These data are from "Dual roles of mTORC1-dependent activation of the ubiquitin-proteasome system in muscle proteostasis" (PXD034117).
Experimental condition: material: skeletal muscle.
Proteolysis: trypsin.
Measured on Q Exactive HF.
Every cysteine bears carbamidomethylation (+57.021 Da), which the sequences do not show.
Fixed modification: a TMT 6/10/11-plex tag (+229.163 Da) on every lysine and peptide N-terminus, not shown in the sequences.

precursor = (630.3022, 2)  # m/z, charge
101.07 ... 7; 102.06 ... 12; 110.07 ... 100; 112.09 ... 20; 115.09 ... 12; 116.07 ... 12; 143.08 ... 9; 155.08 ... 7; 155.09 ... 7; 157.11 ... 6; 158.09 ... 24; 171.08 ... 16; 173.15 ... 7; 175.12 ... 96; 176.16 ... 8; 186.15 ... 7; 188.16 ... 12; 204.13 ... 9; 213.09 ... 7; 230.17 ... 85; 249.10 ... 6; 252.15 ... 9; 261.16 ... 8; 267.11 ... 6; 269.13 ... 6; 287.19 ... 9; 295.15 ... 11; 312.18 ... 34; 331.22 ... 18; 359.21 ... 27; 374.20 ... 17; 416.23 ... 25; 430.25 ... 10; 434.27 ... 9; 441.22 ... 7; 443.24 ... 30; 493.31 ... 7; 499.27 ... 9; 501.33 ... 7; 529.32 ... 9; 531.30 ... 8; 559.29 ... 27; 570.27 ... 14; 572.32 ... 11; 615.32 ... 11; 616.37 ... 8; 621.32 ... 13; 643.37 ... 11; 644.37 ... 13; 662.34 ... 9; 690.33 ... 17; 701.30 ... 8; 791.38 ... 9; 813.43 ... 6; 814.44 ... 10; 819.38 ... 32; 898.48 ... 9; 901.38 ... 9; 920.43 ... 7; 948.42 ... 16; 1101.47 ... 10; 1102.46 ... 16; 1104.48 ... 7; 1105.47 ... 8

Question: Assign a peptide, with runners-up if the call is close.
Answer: EAEMEEHR [99%]

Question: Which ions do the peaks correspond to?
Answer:
imm H	110.07
y1	175.12
tag ion	230.17
y2	312.18
b5	819.38
b1	359.21
b3	559.29
y1-NH3	158.09
imm R-NH3	112.09
a1	331.22
b4	690.33
b6	948.42
imm E	102.06
y2-NH3	295.15
b2	430.25
y7	901.38
a5	791.38
a4	662.34
y5	701.30
a3	531.30
a6	920.43
y3	441.22
y1-H2O	157.11
internal-EH-H2O	249.10
internal-EH	267.11

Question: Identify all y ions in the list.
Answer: y1, y2, y3, y5 and y7.

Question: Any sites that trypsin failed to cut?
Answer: No missed cleavages.

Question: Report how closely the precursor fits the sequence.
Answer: Taking 630.2980 as the calculated m/z, the error equals +6.6 ppm.

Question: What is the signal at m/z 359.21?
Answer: m/z 359.21 is assigned as b1, that is, the first residue (E), charge 1+.